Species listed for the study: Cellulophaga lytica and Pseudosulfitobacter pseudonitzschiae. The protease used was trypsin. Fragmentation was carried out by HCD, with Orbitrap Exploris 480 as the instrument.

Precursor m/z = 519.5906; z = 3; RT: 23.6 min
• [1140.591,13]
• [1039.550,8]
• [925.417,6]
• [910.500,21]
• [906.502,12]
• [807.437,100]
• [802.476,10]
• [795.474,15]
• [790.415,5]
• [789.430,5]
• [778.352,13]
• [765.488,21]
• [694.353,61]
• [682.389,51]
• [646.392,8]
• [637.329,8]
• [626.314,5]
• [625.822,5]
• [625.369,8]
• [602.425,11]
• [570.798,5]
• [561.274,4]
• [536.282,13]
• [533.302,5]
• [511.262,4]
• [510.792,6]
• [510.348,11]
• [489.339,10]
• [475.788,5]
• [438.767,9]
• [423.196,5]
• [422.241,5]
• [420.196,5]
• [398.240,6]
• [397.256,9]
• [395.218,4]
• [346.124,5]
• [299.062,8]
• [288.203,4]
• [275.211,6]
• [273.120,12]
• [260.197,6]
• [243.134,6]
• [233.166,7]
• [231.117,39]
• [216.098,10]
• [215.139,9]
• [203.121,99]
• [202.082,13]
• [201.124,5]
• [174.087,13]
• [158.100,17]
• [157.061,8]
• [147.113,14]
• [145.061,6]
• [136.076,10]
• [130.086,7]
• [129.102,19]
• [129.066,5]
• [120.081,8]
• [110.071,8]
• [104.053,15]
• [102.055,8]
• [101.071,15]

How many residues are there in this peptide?
Residue count: 14.

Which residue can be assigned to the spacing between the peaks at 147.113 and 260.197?
Delta = 113.084; match: leucine or isoleucine (L/I) (residue mass 113.084).

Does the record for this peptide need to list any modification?
No reportable modification.

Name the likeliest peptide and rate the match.
NSSQTEDLGDLHLK
Assignment confidence: secure, 99%

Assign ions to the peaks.
682.389,y6
910.500,y8
129.102,y1-H2O
795.474,y7
101.071,imm. Q
147.113,y1
174.087,a2
1140.591,y10
202.082,b2
397.256,y3
625.369,y5
102.055,imm. E
110.071,imm. H
1039.550,y9
130.086,y1-NH3
398.240,y7(2+)
260.197,y2
626.314,y11-NH3(2+)
423.196,int(GDLH)
625.822,y11-H2O(2+)
570.798,y10(2+)
346.124,int(TED)
Further peaks fit a co-eluting peptide: MVIGTNFQK, 2+, precursor 519.28. Ions: b2 231.117, y3 422.241, y4 536.282, y5 637.329, y6 694.353, y7 807.437, y8 906.502